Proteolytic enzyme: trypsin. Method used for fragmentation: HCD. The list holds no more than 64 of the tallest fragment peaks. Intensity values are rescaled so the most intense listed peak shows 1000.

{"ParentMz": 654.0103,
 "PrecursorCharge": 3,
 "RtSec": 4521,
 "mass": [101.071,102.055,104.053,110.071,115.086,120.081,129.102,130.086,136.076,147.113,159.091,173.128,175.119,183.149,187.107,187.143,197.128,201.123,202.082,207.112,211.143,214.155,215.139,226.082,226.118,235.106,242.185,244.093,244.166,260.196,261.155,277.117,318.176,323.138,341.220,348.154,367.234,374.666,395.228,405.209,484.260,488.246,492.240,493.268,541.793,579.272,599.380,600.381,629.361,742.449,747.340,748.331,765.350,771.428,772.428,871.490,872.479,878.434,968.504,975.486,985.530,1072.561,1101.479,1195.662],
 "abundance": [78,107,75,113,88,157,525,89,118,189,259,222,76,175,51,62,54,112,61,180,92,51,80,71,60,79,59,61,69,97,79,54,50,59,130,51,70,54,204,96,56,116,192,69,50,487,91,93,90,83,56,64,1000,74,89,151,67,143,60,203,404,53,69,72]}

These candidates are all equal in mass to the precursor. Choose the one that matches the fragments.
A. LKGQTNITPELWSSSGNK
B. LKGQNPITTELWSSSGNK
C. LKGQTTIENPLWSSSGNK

C (LKGQTTIENPLWSSSGNK). The counts of b and y ions that match are 11 for A, 11 for B and 18 for C.

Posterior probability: 0.99
Peak identities: 101.071 imm Q, 102.055 imm E, 129.102 y1-H2O, 130.086 y1-NH3, 147.113 y1, 159.091 imm W, 183.149 int PL-CO, 187.143 int TI-CO, 197.128 int TI-H2O, 211.143 int PL, 215.139 int TI, 226.082 int EN-H2O, 242.185 b2, 244.093 int EN, 261.155 y2, 318.176 y3, 374.666 y7-NH3^2+, 405.209 y4, 484.260 b9-H2O^2+, 488.246 y9^2+, 492.240 y5, 493.268 b9^2+, 541.793 b10^2+, 579.272 y6, 629.361 b6, 742.449 b7, 747.340 y7-H2O, 748.331 y7-NH3, 765.350 y7, 871.490 b8, 872.479 b8 isotope, 878.434 y8, 968.504 b9-NH3, 975.486 y9, 985.530 b9, 1195.662 b11